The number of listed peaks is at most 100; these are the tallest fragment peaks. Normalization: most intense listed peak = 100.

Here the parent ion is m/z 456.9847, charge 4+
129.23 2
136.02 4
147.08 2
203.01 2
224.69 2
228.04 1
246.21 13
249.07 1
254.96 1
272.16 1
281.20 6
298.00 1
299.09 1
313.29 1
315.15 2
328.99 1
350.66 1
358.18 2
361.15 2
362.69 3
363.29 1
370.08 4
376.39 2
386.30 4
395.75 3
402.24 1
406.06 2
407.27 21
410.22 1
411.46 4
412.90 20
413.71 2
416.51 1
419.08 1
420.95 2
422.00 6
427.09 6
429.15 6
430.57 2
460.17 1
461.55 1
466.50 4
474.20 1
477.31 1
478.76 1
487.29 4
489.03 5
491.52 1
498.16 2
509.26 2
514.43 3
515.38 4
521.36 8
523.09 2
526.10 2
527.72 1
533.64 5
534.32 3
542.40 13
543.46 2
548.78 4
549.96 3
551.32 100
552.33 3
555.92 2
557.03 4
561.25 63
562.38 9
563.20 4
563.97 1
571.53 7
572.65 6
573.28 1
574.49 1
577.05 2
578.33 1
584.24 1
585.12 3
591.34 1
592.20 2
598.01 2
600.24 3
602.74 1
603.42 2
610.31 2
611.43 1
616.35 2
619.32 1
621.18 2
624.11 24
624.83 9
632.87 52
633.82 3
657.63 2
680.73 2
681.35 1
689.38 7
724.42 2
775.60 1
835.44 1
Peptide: KC(+57.02)TKPDLSNGYISDVK
Certainty: 99%
Molecular formula: C78H129N21O27S
Mass error: +0.5 ppm
Explained intensity: 49%
Backbone bonds with an ion: 5 of 15
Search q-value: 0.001
Protein: Coagulation factor XIII B chain (F13B, P05160)
Position in protein: 90-105
Taxon: Homo sapiens
Neutral mass: 1823.910 Da
Order taken from the database: K1-G10, S13-D14
Marked peaks:
147.08 y1
246.21 y2
561.25 y5
551.32 b10(2+)
632.87 b11(2+)
689.38 b12(2+)
542.40 b10-H2O(2+)
521.36 b14-H2O(3+)
136.02 imm Y
562.38 y5 isotope

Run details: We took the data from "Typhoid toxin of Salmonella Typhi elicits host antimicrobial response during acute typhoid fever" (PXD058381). In terms of species, the sample is from Homo sapiens. Sample details: material: blood plasma, immunodepleted of 14 abundant proteins. Digestion enzyme: trypsin. The instrument was LTQ Orbitrap Elite, and the fragmentation method was CID. Fragment m/z values are accurate only to about 0.5.